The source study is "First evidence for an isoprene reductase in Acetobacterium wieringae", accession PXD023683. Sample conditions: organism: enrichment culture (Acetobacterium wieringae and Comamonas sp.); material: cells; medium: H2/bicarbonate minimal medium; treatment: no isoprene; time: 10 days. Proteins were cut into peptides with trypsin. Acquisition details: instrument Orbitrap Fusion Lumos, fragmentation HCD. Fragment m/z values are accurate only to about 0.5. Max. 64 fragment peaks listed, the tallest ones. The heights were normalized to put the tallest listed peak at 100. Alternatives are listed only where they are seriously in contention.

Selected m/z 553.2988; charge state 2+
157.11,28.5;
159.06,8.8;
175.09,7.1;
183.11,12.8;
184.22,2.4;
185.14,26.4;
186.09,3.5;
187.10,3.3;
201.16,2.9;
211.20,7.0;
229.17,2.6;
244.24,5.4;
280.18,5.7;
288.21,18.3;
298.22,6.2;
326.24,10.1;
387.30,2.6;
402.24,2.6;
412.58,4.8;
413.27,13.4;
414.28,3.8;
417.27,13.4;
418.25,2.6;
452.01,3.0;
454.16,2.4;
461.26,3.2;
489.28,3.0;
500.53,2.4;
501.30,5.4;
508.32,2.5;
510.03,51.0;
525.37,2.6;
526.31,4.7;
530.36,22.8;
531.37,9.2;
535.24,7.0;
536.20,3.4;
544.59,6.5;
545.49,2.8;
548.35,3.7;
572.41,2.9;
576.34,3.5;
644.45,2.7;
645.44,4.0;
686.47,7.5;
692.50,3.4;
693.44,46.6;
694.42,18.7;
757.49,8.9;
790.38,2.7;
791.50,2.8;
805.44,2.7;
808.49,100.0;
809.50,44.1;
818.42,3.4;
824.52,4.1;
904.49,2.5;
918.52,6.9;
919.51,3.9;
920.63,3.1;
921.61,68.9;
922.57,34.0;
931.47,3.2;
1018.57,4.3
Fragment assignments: 157.11 a2 or y1-H2O, 175.09 y1, 185.14 b2, 280.18 b3-H2O, 288.21 y2, 298.22 b3, 413.27 b4, 414.28 b4 isotope, 417.27 y3, 418.25 y3 isotope, 461.26 y7++, 510.03 y8++, 530.36 y4, 531.37 y4 isotope, 548.35 a5, 576.34 b5, 693.44 y5, 694.42 y5 isotope, 791.50 y6-NH3, 808.49 y6, 809.50 y6 isotope, 818.42 b7, 904.49 y7-NH3, 921.61 y7, 922.57 y7 isotope, 931.47 b8, 1018.57 y8
Likeliest peptide: SPLDYLEIR 99%
Modified residues: none
Calculated monoisotopic mass: 1104.5815 Da
Precursor mass error: +1.4 ppm
Cleavages seen: 8 of 8
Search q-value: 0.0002
Measured neutral mass: 1104.583 Da